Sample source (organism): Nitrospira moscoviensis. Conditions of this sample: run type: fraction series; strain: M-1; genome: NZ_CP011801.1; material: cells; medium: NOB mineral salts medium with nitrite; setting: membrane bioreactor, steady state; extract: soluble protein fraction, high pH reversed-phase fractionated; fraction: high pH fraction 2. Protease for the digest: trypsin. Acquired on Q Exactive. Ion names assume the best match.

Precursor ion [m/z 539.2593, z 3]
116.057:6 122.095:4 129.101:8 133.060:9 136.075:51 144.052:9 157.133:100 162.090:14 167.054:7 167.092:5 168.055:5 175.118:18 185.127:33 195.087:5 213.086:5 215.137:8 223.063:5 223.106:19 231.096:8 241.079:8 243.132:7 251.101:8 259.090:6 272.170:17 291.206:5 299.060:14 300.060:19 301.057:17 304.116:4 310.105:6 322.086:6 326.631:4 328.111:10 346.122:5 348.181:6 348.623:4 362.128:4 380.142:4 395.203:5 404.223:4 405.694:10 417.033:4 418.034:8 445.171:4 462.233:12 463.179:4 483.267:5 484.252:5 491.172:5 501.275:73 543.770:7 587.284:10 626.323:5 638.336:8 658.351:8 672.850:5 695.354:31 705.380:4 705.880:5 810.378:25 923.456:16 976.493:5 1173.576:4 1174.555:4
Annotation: 175.118 y1; 404.223 y3; 501.275 y4; 638.336 y5; 695.354 y6; 348.181 y6^2+; 810.378 y7; 405.694 y7^2+; 923.456 y8; 462.233 y8^2+; 543.770 y9^2+; 587.284 y10^2+; 185.127 b2; 483.267 y4-18; 484.252 y4-17; 157.133 a2; 167.092 internal-GH-28; 195.087 internal-GH; 215.137 internal-LE-28; 223.106 internal-SY-28; 231.096 internal-EE-28; 241.079 internal-EE-18; 243.132 internal-LE; 251.101 internal-SY; 259.090 internal-EE; 328.111 internal-EES-18; 346.122 internal-EES; 380.142 internal-ESY; 136.075 immonium Y
Putative peptide: ALEESYLN[Deamidated]GHPTQR [99%]
Error: -4.8 ppm; Matched intensity: 68%; Bonds covered: 10 of 13; Protein: Cysteine desulfurase IscS (iscS, A0A0K2GIC1); Organism: Nitrospira moscoviensis; Neutral mass: 1614.756 Da